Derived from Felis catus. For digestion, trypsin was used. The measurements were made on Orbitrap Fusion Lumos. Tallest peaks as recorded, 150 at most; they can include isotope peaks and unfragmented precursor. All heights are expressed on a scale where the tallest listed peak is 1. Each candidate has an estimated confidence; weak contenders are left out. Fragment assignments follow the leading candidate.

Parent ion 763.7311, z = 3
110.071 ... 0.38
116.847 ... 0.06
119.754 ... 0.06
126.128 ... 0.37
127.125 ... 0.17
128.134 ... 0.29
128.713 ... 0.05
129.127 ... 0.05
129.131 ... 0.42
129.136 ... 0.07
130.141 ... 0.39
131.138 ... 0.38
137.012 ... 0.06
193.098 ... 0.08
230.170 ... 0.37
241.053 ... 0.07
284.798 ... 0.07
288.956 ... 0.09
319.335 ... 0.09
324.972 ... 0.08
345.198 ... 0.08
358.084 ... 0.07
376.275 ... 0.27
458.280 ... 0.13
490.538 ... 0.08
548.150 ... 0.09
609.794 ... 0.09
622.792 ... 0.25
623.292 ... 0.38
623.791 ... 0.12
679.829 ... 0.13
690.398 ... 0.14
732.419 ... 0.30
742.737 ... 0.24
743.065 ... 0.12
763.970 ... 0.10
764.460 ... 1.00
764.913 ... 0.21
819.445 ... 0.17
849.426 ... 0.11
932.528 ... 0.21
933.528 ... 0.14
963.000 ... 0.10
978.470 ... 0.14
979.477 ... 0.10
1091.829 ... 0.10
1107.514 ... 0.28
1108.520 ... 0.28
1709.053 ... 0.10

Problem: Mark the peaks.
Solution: Imm-H = 110.071, tag reporter = 126.128, tag reporter = 127.125, tag reporter = 128.134, tag reporter = 129.127, tag reporter = 129.131, tag reporter = 129.136, tag reporter = 130.141, tag reporter = 131.138, whole tag = 230.170, y1 = 376.275, b8^2 = 622.792, y4 = 690.398, y5 = 819.445, b5 = 849.426, y6 = 932.528, y6 13C = 933.528, b6 = 978.470, b6 13C = 979.477, b7 = 1107.514, b7 13C = 1108.520

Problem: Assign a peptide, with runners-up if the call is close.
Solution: {"[TMT6plex]-NYVNEEEHILEAENK[TMT6plex]": 0.99}

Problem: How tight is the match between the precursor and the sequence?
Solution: Error in ppm: +1.1 (calculated m/z 763.7303).